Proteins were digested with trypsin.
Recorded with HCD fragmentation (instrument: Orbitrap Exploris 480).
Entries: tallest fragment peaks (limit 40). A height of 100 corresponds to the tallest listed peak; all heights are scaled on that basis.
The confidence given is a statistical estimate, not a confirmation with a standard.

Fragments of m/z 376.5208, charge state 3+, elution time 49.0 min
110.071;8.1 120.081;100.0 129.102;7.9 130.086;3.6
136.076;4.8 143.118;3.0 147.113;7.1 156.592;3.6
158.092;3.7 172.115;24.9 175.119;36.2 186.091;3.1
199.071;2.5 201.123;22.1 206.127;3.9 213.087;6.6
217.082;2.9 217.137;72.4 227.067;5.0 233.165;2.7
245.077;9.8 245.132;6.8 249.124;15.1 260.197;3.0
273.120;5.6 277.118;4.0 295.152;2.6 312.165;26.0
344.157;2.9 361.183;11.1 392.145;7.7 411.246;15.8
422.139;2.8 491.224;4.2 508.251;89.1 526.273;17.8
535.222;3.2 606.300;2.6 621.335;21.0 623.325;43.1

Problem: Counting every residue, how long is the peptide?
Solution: A total of 9 residues.

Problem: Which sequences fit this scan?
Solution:
* FEDLPDVHR (confidence 99%)

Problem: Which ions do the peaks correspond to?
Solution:
* 110.071 = immonium H
* 120.081 = immonium F
* 156.592 = y2^2
* 158.092 = y1-NH3
* 175.119 = y1
* 206.127 = y3^2
* 213.087 = internal PD
* 217.082 = internal ED-CO
* 227.067 = internal ED-H2O
* 245.077 = internal ED
* 249.124 = a2
* 277.118 = b2
* 295.152 = y2-NH3
* 312.165 = y5^2
* 392.145 = b3
* 411.246 = y3
* 526.273 = y4
* 606.300 = y5-NH3
* 623.325 = y5

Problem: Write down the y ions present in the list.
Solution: y1, y2, y3, y4 and y5.

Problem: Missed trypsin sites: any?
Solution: None.